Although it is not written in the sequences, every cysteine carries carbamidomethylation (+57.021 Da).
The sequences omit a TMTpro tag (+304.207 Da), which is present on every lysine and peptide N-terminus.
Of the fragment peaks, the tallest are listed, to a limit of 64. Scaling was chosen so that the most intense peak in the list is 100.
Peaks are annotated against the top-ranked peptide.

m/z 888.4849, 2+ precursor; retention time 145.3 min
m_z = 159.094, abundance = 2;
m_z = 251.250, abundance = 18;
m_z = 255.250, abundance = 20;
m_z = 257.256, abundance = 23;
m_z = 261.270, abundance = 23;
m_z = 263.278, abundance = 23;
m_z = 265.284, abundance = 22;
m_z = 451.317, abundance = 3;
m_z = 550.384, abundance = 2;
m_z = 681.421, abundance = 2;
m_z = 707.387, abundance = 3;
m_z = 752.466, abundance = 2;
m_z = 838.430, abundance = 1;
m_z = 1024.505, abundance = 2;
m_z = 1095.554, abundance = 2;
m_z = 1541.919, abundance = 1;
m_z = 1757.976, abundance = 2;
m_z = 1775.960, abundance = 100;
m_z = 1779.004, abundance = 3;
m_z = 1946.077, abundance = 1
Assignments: y_1 = 451.317 | y_2 = 550.384 | y_3 = 681.421 | y_4 = 752.466 | b_4 = 707.387 | b_5 = 838.430 | b_6 = 1024.505 | b_7 = 1095.554 | precursor = 1775.960 | immonium W = 159.094
Top candidate: SISDMWAMVK (90%)
Chemical formula: C67[13C]14H132N14[15N]4O21S2 | Calculated monoisotopic mass: 1774.9607 Da | Mass error: -3.1 ppm | Share of listed intensity explained: 46% | Backbone bonds with an ion: 6 of 9 | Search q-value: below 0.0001

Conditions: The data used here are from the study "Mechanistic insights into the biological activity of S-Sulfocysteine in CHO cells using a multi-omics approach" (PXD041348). Species sampled: Cricetulus griseus. Sample conditions: run type: fraction series; strain: CHO-K1 GS; material: cells; extract: tryptic peptides, high pH reversed-phase fraction; fraction: fraction 4. The protease used was trypsin. Mass spectrometer: timsTOF Pro.